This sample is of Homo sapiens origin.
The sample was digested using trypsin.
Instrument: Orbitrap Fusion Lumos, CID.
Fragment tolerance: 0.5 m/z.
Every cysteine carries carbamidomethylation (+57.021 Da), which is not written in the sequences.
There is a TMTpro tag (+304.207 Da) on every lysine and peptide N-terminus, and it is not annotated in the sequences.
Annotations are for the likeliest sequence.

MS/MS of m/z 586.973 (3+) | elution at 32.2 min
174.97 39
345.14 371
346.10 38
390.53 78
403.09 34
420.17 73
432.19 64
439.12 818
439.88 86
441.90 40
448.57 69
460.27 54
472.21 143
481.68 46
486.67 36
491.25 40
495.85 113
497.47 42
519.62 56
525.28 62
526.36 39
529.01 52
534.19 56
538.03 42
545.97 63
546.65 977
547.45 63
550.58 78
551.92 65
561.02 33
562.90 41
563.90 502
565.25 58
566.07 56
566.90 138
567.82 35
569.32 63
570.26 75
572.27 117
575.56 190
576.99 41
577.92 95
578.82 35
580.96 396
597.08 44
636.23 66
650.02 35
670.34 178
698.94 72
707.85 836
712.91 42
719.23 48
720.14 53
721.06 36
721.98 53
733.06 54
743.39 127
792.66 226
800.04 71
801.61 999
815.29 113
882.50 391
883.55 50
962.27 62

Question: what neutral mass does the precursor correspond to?
By the relation M = (m/z − 1.00728) × 3, M is 1757.897 Da.

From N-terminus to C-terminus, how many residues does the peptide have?
Residues: 13.

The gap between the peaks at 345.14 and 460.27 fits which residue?
With a residue mass of 115.03, aspartate (D) matches the gap of 115.13.

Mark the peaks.
174.97 y1 +R; 345.14 y3 +AV; 460.27 y4 +D; 882.50 y8; 670.34 y12++; 420.17 b1 +D; 439.12 b5++; 525.28 b7++ +TA; 707.85 b10++ +LHD; 472.21 b10+++; 743.39 b11++ +A; 495.85 b11+++; 792.66 b12++ +V; 580.96 p-H2O+++; 883.55 y8 13C

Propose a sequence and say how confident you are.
{"DREGDTALHDAVR": "confident, 99%"}

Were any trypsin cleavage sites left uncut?
1 skipped, after R2.

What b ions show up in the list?
b1, b5, b7, b10, b11 and b12.

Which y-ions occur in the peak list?
y1, y3, y4, y8 and y12.